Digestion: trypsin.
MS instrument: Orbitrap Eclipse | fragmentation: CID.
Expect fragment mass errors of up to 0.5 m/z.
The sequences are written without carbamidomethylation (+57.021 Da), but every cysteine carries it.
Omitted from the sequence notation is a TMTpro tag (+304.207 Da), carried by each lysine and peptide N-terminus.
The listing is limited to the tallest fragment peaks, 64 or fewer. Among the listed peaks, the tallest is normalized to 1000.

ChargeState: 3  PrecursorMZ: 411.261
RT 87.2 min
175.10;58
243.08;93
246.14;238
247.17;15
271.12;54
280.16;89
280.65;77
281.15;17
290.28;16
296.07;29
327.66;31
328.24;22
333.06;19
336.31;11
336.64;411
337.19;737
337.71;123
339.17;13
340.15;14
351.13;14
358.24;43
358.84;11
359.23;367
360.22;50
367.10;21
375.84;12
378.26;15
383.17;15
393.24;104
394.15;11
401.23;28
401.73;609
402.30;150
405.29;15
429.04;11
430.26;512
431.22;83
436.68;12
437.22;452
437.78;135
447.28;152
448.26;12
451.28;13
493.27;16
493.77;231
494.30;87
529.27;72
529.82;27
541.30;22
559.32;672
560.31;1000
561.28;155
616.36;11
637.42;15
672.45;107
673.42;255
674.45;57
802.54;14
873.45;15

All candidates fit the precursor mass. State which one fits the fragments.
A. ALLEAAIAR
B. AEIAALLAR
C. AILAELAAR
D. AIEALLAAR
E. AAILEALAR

E, that is, AAILEALAR.

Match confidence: 99%
What each peak is:
175.10	y1
246.14	y2
359.23	y3
430.26	y4
559.32	y5
280.16	y5^2
672.45	y6
336.64	y6^2
393.24	y7^2
447.28	b2
560.31	b3
673.42	b4
802.54	b5
401.73	b5^2
437.22	b6^2
493.77	b7^2
529.27	b8^2
541.30	y5-H2O
271.12	y5-H2O^2
327.66	y6-H2O^2
360.22	y3 iso1
431.22	y4 iso1
448.26	b2 iso1
561.28	b3 iso1
674.45	b4 iso1